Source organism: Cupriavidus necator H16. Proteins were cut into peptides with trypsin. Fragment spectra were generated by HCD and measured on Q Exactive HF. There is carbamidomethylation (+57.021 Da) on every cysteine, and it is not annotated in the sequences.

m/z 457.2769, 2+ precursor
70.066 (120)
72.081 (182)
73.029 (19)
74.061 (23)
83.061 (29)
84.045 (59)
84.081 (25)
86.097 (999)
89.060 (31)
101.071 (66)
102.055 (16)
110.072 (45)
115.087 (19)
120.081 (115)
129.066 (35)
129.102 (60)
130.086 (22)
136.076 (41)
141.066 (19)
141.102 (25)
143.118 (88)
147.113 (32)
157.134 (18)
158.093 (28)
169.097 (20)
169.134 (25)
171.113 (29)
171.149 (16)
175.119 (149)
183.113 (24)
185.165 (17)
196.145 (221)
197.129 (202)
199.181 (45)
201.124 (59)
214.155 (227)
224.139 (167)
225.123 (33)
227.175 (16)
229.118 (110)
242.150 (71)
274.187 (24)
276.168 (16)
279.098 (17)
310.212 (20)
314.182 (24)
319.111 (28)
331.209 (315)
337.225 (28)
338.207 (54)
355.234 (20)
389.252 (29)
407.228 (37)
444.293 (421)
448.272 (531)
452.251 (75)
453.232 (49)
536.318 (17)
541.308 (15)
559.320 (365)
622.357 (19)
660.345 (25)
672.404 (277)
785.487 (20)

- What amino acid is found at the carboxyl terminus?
  Arginine, symbol R.

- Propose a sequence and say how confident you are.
  #1 QLLDIGVR | 99%

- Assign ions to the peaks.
  175.119 → y1
274.187 → y2
331.209 → y3
444.293 → y4
559.320 → y5
672.404 → y6
785.487 → y7
242.150 → b2
355.234 → b3
158.093 → y1-NH3
314.182 → y3-NH3
541.308 → y5-H2O
224.139 → b2-H2O
225.123 → b2-NH3
337.225 → b3-H2O
338.207 → b3-NH3
452.251 → b4-H2O
453.232 → b4-NH3
622.357 → b6-H2O
101.071 → a1
214.155 → a2
448.272 → precursor-H2O++
143.118 → internal IG-CO
171.113 → internal IG
199.181 → internal LL-CO
201.124 → internal LD-CO
227.175 → internal LL
229.118 → internal LD
72.081 → imm V
84.045 → imm Q-NH3
86.097 → imm L/I

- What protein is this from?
  Hydroxypyruvate/pyruvate aldolase (H16_B1180, Q0K203), residues 83 to 90.

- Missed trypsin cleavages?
  There are none.

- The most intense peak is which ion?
  The ion observed at m/z 86.097 is imm L/I. It represents the immonium ion of leucine or isoleucine.